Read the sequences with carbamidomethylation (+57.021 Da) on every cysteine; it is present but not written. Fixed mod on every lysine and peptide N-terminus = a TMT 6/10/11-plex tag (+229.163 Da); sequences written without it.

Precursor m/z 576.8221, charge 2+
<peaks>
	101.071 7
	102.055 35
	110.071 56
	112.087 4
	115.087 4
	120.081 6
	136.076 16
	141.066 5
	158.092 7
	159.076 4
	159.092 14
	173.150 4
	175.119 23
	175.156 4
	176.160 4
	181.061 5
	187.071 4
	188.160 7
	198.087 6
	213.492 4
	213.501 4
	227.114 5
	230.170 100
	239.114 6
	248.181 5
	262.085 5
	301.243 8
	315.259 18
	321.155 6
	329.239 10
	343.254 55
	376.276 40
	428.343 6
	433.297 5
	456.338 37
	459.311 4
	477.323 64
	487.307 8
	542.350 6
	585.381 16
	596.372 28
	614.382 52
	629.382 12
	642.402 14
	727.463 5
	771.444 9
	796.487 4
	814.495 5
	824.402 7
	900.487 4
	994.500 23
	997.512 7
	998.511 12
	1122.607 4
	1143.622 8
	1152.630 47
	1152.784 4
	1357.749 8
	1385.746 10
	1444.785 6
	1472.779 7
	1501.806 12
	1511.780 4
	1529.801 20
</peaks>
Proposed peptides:
  VVNSWYR 90%
Modified residues: only the fixed ones; Chemical formula: C51[13C]4H82N13[15N]O13; Theoretical neutral mass: 1151.6290 Da; Precursor mass error: +0.5 ppm; Intensity explained: 28%; Cleavages seen: 4 of 6; From protein: Protein LRATD1 (LRATD1, Q96KN4); Position in protein: 177-183; Taxon: Homo sapiens; Precursor neutral mass: 1151.630 Da; Order taken from the database: V2-N3, W5-Y6
Peak labels: R-NH3 immonium 112.087; Y immonium 136.076; y1-NH3 158.092; W immonium 159.092; y1 175.119; tag ion 230.170; a1 301.243; y2-NH3 321.155; b1 329.239; b3 542.350; b4 629.382; y6 824.402; p 1152.630

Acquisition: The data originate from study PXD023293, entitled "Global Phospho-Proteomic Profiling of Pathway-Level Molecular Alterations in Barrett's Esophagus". The biological source of the sample is Homo sapiens. The sample: material: esophageal biopsy; multiplexed: Barrett's esophagus, paired adjacent normal and non-Barrett's control biopsies. The proteins were cleaved with trypsin. The measurements were made on Q Exactive HF-X. These are deconvoluted peaks, so an ion of higher charge, the precursor included, can appear at its 1+ m/z.